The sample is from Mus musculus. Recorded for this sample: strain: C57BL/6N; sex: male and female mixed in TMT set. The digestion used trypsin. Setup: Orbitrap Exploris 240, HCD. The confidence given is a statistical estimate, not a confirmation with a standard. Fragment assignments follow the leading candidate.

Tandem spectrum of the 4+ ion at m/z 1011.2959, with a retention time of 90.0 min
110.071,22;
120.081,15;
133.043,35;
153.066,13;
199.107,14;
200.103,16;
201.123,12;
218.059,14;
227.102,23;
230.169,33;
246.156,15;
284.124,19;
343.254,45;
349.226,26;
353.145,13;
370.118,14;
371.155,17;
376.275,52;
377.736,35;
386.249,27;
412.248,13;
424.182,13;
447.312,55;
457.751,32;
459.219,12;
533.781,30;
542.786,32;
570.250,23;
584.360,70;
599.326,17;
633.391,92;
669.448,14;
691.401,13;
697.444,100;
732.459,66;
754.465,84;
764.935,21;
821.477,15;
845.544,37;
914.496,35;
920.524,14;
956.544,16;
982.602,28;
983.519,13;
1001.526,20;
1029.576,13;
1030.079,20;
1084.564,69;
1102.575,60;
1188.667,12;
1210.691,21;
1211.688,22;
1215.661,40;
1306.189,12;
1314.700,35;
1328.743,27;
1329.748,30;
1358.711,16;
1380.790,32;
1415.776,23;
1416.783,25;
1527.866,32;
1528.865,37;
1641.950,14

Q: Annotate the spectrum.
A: imm H (110.071) | imm F (120.081) | imm C(cam) (133.043) | internal-PE-CO (199.107) | internal-AQ (200.103) | internal-LS (201.123) | internal-GC[Carbamidomethyl] (218.059) | internal-PE (227.102) | tag ion (230.169) | internal-PEG (284.124) | b_1 (343.254) | internal-SPEG (371.155) | y_1 (376.275) | y_2 (447.312) | internal-PEGSAQ (570.250) | b_4 (584.360) | y_3 (633.391) | a_5 (669.448) | b_5 (697.444) | y_4 (732.459) | b_6 (754.465) | y_5 (845.544) | b_7 (914.496) | y_14^2 (920.524) | y_6 (982.602) | b_8-H2O (983.519) | b_8 (1001.526) | y_16^2 (1029.576) | y_16^2+i (1030.079) | b_9-H2O (1084.564) | b_9 (1102.575) | y_8 (1210.691) | y_8+i (1211.688) | b_10 (1215.661) | b_11 (1328.743) | b_11+i (1329.748) | y_10 (1380.790) | b_12 (1415.776) | b_12+i (1416.783) | y_11 (1527.866) | y_11+i (1528.865)

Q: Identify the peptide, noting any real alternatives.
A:
* [TMT6plex]-LPSGIGC[Carbamidomethyl]STILSPEGSAQFAAQIFGLNNHLVWAK[TMT6plex] - 99%